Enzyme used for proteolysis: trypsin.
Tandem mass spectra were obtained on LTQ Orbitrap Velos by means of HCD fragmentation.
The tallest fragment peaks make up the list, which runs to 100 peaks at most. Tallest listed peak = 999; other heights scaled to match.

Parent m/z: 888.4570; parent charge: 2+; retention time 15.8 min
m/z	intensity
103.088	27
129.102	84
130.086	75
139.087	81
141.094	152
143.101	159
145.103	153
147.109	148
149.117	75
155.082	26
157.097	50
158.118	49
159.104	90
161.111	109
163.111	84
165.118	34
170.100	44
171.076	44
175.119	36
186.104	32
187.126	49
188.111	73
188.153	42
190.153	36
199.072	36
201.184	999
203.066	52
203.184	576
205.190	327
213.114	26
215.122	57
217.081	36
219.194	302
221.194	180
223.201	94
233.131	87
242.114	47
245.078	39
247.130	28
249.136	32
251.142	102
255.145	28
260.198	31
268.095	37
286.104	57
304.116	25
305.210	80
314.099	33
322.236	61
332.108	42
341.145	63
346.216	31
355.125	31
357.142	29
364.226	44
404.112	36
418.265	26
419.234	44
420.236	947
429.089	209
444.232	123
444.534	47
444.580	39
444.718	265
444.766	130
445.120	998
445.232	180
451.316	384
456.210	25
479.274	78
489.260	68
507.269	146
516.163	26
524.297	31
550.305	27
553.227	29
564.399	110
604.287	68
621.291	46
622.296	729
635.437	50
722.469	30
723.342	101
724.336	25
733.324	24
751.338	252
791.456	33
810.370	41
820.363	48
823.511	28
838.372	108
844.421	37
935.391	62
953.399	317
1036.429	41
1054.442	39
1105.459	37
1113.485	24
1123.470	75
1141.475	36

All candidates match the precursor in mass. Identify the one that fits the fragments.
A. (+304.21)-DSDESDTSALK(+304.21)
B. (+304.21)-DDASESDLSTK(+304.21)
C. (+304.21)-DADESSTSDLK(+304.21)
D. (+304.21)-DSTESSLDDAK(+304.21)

Answer: A
Matched b and y ions: 13 for A, 2 for B, 3 for C and 3 for D.

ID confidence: 0.99
Marked peaks:
- 451.32: y1
- 564.40: y2
- 635.44: y3
- 722.47: y4
- 823.51: y5
- 420.24: b1
- 507.27: b2
- 622.30: b3
- 751.34: b4
- 838.37: b5
- 953.40: b6
- 1054.44: b7
- 1141.48: b8
- 489.26: b2-H2O
- 604.29: b3-H2O
- 733.32: b4-H2O
- 820.36: b5-H2O
- 935.39: b6-H2O
- 1036.43: b7-H2O
- 1123.47: b8-H2O
- 479.27: a2
- 723.34: a4
- 810.37: a5
- 1113.49: a8
- 286.10: int(SDT-H2O)
- 304.12: int(SDT)
- 314.10: int(SDE-H2O)
- 332.11: int(SDE)
- 305.21: whole tag
- 724.34: a4 M+1